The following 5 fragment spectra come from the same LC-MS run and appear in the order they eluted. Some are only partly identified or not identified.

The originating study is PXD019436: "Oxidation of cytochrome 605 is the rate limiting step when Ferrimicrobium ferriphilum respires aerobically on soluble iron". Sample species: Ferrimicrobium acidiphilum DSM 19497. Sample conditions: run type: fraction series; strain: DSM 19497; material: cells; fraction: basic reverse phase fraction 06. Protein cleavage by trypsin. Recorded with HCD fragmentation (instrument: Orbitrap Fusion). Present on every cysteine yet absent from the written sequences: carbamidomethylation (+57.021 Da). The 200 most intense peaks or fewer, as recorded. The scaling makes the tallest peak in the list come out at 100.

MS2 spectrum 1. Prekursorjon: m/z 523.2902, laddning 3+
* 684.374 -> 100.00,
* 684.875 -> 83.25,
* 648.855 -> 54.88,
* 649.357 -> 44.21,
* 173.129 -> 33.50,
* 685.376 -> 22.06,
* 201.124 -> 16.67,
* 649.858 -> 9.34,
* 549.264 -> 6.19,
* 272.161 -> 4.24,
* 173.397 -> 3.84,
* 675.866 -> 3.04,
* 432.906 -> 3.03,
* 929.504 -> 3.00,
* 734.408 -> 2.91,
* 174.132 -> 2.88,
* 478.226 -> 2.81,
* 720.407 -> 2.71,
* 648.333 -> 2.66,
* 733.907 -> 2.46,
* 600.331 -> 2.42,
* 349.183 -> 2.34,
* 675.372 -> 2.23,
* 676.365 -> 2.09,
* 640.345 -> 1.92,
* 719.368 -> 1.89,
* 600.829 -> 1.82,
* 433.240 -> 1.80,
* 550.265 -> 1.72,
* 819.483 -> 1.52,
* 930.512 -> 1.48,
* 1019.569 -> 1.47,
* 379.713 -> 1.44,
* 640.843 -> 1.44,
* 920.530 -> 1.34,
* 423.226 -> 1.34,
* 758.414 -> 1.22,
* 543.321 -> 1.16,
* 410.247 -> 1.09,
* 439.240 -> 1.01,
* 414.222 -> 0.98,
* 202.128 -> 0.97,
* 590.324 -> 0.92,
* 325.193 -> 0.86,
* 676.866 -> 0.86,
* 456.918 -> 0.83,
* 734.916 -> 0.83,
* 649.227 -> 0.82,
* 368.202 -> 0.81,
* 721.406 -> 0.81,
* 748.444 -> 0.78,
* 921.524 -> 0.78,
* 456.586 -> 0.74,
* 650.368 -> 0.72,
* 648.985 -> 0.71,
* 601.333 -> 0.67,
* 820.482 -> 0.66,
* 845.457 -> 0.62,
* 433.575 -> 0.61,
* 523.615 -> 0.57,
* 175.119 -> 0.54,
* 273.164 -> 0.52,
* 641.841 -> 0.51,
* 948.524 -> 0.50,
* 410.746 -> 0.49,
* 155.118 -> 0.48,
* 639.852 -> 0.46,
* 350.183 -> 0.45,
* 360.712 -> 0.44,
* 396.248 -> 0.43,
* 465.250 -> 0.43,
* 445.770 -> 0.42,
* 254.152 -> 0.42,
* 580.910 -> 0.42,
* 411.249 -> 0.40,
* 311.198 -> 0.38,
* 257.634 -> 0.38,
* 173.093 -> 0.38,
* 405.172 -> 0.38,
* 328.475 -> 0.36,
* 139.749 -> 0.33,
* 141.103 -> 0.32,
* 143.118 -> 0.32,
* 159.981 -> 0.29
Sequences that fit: {"TVAPNRPIAVAESSR": 0.99}
Precursor error: +0.6 ppm; Protein: Dihydrolipoamide acetyltransferase component of pyruvate dehydrogenase complex (pdhC2, A0A0D8FX82); Stretches of unproven order: N5-R6, P7-I8
Ion assignments: a2 (173.129), a2 isotope (174.132), y1 (175.119), b2 (201.124), b2 isotope (202.128), b3-H2O (254.152), b3 (272.161), b3 isotope (273.164), y3 (349.183), y3 isotope (350.183), int(PNR) (368.202), y12 3+ (432.906), y12 3+ isotope (433.240), y12 3+ 2nd isotope (433.575), int(APNR) (439.240), y13 3+ (456.586), y13 3+ isotope (456.918), y4 (478.226), y5 (549.264), y5 isotope (550.265), y11 2+ (600.331), y11 2+ isotope (600.829), y11 2+ 2nd isotope (601.333), y12-H2O 2+ (639.852), y12-NH3 2+ (640.345), y12-NH3 2+ isotope (640.843), y6 (648.333), y12 2+ (648.855), y12 2+ isotope (649.357), y12 2+ 2nd isotope (649.858), y13-H2O 2+ (675.372), y13-NH3 2+ (675.866), y13-NH3 2+ isotope (676.365), y13-NH3 2+ 2nd isotope (676.866), y13 2+ (684.374), y13 2+ isotope (684.875), y13 2+ 2nd isotope (685.376), y7 (719.368), y14 2+ (733.907), y14 2+ isotope (734.408), y14 2+ 2nd isotope (734.916), b9 (920.530), y9 (929.504), y9 isotope (930.512)

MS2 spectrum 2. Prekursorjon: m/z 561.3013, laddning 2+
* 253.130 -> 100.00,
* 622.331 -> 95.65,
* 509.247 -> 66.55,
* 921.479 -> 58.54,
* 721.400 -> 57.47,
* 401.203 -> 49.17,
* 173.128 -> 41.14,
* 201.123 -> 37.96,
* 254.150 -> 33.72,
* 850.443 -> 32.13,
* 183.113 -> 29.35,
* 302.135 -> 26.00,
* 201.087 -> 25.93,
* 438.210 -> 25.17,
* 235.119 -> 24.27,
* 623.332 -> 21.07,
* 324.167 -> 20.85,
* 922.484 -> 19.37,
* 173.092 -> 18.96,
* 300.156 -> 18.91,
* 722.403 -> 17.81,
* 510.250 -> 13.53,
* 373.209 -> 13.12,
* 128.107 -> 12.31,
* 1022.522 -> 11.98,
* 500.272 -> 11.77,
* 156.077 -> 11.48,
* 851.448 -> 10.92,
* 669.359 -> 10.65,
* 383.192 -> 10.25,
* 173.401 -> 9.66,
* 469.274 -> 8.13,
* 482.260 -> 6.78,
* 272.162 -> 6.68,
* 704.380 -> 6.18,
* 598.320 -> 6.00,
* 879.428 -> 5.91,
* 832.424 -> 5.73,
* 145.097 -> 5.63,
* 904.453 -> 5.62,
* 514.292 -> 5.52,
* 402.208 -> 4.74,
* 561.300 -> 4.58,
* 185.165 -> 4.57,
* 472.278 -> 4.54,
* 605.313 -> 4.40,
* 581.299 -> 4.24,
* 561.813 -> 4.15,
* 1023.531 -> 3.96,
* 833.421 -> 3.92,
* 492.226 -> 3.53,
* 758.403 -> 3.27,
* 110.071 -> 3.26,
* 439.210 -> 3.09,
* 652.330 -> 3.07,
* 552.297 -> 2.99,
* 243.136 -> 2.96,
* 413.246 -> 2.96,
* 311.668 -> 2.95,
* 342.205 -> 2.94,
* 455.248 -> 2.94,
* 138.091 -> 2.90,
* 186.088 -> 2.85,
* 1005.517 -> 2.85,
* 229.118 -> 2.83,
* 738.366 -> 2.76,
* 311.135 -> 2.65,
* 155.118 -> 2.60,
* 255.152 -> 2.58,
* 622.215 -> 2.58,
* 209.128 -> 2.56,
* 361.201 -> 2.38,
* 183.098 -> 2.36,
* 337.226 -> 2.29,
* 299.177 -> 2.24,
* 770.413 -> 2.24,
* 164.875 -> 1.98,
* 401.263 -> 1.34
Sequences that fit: {"VTAEVIANAPH": 0.99}
Precursor error: +0.3 ppm; Protein: D-3-phosphoglycerate dehydrogenase (serA, A0A0D8FW32); Stretches of unproven order: none
Ion assignments: immonium H (110.071), int(TA-CO) (145.097), y1 (156.077), int(TA) (173.092), a2 (173.128), b2-H2O (183.113), int(AN) (186.088), int(AE) (201.087), b2 (201.123), int(EV) (229.118), y2-H2O (235.119), y2 (253.130), b3-H2O (254.150), b3-H2O isotope (255.152), b3 (272.162), int(AEV) (300.156), int(TAE) (302.135), y6 2+ (311.668), y3 (324.167), int(EVI) (342.205), y7 2+ (361.201), a4 (373.209), b4-H2O (383.192), b4 (401.203), b4 isotope (402.208), y4 (438.210), y4 isotope (439.210), a5 (472.278), b5-H2O (482.260), b5 (500.272), y5 (509.247), y5 isotope (510.250), p-H2O 2+ (552.297), p 2+ (561.300), y6 (622.331), y6 isotope (623.332), y7-NH3 (704.380), y7 (721.400), y7 isotope (722.403), y8-H2O (832.424), y8-H2O isotope (833.421), y8 (850.443), y8 isotope (851.448), y9-NH3 (904.453), y9 (921.479), y9 isotope (922.484), y10 (1022.522), y10 isotope (1023.531)

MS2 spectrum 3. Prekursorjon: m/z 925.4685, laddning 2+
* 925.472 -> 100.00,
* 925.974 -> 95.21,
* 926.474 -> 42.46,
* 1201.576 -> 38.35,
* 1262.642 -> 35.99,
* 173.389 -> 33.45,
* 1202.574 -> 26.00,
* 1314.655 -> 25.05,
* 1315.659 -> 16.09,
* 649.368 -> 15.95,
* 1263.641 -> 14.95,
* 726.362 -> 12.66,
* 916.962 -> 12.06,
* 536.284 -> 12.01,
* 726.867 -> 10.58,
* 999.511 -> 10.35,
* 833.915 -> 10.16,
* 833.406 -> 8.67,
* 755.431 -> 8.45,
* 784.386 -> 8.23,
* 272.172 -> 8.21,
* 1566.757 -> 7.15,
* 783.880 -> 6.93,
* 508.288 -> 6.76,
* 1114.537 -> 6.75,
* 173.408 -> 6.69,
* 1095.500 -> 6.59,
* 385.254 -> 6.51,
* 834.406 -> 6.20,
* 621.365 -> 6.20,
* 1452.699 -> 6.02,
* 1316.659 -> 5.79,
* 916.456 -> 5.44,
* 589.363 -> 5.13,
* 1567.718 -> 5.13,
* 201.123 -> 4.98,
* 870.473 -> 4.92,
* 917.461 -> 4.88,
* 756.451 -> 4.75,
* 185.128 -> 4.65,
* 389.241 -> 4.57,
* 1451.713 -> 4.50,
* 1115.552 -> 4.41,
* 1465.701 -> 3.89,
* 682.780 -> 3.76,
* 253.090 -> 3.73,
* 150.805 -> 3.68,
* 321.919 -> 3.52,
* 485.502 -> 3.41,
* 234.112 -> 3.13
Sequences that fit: {"ALVDHLSDEDLQQ(deam)LPR": 0.65, "ALVDHLSDEDLQ(deam)QLPR": 0.35}
Protein: Pyruvate dehydrogenase E1 component (aceE, A0A0D8FY29)
Ion assignments (best match): b2 (185.128), int(LS) (201.123), y2 (272.172), y3 (385.254), a5 (508.288), b5 (536.284), b6 (649.368), y12 2+ (726.362), y12 2+ isotope (726.867), y6 (755.431), y13 2+ (783.880), y13 2+ isotope (784.386), y14 2+ (833.406), y14 2+ isotope (833.915), y7 (870.473), p-H2O 2+ (916.456), p-NH3 2+ (916.962), p-NH3 2+ isotope (917.461), p 2+ (925.472), p 2+ isotope (925.974), p 2+ 2nd isotope (926.474), y8 (999.511), b10 (1095.500), y9 (1114.537), y10 (1201.576), y10 isotope (1202.574), y11 (1314.655), y11 isotope (1315.659), y11 2nd isotope (1316.659), y12 (1451.713), b13 (1465.701), y13 (1566.757)

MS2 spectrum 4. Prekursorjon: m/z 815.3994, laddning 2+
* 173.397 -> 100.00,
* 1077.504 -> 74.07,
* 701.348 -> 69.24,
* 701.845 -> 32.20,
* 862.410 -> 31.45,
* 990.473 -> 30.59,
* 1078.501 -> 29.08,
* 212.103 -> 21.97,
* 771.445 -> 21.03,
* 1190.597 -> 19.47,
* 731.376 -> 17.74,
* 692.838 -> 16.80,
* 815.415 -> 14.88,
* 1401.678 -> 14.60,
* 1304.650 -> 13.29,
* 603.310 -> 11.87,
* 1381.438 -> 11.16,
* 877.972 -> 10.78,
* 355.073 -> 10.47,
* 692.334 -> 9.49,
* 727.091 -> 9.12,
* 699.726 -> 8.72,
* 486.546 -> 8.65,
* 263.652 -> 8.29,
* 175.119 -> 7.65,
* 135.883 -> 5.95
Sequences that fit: {"IDPNLSQMQAQ(deam)IDR": 0.85, "IDPNLSQMQ(deam)AQIDR": 0.05}
Precursor error: +0.9 ppm; Protein: SPBc2 prophage-derived glycosyltransferase SunS (sunS1, A0A0D8FWE2); Stretches of unproven order: I1-D2, A10-D13
Ion assignments (best match): y1 (175.119), int(PN) (212.103), y5 (603.310), y12-H2O 2+ (692.334), y12-NH3 2+ (692.838), y12 2+ (701.348), y12 2+ isotope (701.845), y6 (731.376), y7 (862.410), y8 (990.473), y9 (1077.504), y9 isotope (1078.501), y10 (1190.597), y11 (1304.650), y12 (1401.678)

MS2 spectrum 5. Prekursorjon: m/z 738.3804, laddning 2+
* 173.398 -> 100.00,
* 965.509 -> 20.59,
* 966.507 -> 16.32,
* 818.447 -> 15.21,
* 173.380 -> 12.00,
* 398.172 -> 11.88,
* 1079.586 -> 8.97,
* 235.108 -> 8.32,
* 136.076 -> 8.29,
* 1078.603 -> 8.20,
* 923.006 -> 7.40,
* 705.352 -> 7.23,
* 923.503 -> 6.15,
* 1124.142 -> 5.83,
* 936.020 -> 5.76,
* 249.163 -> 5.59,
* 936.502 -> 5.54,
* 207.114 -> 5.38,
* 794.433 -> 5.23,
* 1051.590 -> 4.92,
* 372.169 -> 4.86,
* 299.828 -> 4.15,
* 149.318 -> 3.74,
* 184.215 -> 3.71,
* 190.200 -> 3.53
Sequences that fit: {"SFYLFINSLTDR": 0.90}
Precursor error: +0.4 ppm; Protein: Ribosome hibernation promoting factor (hpf, A0A0D8FUW9); Stretches of unproven order: S1-F2, N7-R12
Ion assignments: immonium Y (136.076), a2 (207.114), b2 (235.108), b3 (398.172), y6 (705.352), y7 (818.447), y8 (965.509), y8 isotope (966.507), y9 (1078.603)